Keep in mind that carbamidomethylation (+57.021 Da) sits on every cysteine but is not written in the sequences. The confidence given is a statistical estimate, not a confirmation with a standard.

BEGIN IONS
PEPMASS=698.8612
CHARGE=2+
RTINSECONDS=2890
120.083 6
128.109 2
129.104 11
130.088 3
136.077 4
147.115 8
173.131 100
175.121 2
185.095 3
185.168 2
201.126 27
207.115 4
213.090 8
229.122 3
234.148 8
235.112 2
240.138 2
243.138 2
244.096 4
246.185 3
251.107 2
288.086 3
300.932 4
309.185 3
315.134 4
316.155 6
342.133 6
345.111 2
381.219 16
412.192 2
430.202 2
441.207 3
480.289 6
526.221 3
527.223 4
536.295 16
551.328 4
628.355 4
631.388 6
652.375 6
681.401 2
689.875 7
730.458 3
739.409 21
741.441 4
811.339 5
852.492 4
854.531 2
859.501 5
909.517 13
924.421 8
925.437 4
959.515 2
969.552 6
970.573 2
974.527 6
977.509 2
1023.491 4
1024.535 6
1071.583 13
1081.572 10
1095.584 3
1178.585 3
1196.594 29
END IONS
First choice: SIDGDGLSTAVFSK (almost certain)
Molecular formula: C60H97N15O23
Order not shown by the fragments: S1-I2, G4-D5
What each peak is: 147.115: y1, 234.148: y2, 381.219: y3, 480.289: y4, 551.328: y5, 652.375: y6, 739.409: y7, 852.492: y8, 909.517: y9, 1081.572: y11, 1196.594: y12, 201.126: b2, 316.155: b3, 129.104: y1-H2O, 130.088: y1-NH3, 1178.585: y12-H2O, 527.223: b6-H2O, 173.131: a2, 207.115: FS-CO internal, 229.122: ID internal, 235.112: FS internal, 288.086: DGD internal, 345.111: DGDG internal, 120.083: imm. F

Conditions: The peptides come from proteins digested with trypsin. Spectra were recorded on Q Exactive HF-X using HCD fragmentation.